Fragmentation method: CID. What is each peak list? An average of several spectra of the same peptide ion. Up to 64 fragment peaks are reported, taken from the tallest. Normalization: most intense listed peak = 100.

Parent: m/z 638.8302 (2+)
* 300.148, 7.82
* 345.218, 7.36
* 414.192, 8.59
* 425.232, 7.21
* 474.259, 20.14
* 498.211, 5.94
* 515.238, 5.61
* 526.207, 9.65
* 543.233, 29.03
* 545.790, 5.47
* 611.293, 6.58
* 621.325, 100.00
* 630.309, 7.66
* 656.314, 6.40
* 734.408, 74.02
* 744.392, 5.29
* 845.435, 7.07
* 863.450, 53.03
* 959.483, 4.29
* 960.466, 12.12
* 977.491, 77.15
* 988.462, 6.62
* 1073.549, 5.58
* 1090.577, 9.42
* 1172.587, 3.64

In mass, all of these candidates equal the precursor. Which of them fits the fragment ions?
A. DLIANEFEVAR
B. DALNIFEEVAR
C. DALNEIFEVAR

Final answer: C, DALNEIFEVAR. Match counts for b and y ions: 4 for A, 8 for B and 12 for C.

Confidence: confident
Peak identities: 345.218 = y3 | 474.259 = y4 | 621.325 = y5 | 734.408 = y6 | 863.450 = y7 | 977.491 = y8 | 1090.577 = y9 | 545.790 = y9^2 | 300.148 = b3 | 414.192 = b4 | 543.233 = b5 | 656.314 = b6 | 845.435 = y7-H2O | 959.483 = y8-H2O | 960.466 = y8-NH3 | 1073.549 = y9-NH3 | 526.207 = b5-NH3 | 515.238 = a5 | 630.309 = prec-NH3^2